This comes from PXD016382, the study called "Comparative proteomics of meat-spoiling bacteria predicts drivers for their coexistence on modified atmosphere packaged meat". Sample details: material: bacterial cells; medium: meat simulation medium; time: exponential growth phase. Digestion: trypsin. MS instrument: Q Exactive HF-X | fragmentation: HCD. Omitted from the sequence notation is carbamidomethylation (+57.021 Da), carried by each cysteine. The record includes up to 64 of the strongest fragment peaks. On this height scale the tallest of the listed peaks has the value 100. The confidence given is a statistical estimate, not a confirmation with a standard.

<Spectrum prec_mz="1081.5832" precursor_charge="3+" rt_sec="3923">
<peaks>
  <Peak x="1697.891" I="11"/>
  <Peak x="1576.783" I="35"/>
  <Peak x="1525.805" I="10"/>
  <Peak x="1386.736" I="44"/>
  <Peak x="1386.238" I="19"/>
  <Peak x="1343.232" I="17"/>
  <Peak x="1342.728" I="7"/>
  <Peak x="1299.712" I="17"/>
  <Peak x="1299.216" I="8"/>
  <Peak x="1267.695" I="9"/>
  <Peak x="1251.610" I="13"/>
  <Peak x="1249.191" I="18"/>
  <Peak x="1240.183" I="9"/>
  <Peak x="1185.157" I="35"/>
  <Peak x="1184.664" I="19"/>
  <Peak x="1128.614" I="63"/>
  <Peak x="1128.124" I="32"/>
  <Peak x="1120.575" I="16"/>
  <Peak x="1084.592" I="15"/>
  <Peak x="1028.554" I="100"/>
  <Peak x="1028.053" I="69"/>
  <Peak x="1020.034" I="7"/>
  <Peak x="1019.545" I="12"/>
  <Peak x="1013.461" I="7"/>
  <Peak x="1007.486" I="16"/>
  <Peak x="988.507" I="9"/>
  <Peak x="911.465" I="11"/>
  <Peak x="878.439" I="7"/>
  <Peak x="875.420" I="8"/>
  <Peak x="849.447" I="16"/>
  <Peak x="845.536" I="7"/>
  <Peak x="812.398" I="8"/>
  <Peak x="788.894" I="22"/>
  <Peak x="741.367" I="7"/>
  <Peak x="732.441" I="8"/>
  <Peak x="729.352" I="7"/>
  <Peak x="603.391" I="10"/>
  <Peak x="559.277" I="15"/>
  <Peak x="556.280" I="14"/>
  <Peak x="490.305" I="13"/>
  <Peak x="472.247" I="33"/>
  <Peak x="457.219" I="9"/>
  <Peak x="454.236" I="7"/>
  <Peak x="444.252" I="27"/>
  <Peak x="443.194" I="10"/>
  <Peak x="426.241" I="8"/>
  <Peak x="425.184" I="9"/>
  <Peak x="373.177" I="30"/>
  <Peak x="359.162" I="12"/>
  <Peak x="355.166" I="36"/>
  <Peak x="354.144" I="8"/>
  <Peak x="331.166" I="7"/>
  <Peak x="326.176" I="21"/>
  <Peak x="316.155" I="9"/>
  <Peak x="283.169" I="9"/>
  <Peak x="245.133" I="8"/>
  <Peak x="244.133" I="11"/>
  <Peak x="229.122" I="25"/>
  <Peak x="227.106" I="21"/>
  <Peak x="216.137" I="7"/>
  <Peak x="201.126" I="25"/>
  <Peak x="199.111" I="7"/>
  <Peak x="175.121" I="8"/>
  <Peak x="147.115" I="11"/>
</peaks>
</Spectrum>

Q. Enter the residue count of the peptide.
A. Residues: 31.

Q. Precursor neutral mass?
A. Mass (neutral) 3241.728 Da, computed as (m/z − 1.00728) × 3.

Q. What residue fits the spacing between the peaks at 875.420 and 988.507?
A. They sit 113.087 apart, and that matches leucine or isoleucine (L/I) (residue mass 113.084).

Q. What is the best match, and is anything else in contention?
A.
#1 DLSGVSSTQISLPFITAGSNGPMHLEITLTR (99%)

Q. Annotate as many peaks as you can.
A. 175.121 is y1, 201.126 is a2, 229.122 is b2, 244.133 is internal SGV, 316.155 is b3, 331.166 is internal SGVS, 355.166 is b4-H2O, 373.177 is b4, 444.252 is a5, 454.236 is b5-H2O, 472.247 is b5, 490.305 is y4, 559.277 is b6, 603.391 is y5, 729.352 is b8-H2O, 732.441 is y6, 849.447 is y16^2, 875.420 is b9, 988.507 is b10, 1019.545 is y19-NH3^2, 1028.053 is y19^2, 1028.554 is y19^2 13C, 1084.592 is y20^2, 1184.664 is y22^2, 1185.157 is y22^2 13C, 1240.183 is y23-NH3^2, 1267.695 is y11, 1299.216 is y24^2, 1299.712 is y24^2 13C, 1342.728 is y25^2, 1343.232 is y25^2 13C, 1386.238 is y26^2, 1386.736 is y26^2 13C, 1525.805 is y14, 1697.891 is y16

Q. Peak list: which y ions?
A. y1, y4, y5, y6, y11, y14, y16, y19, y20, y22, y24, y25 and y26.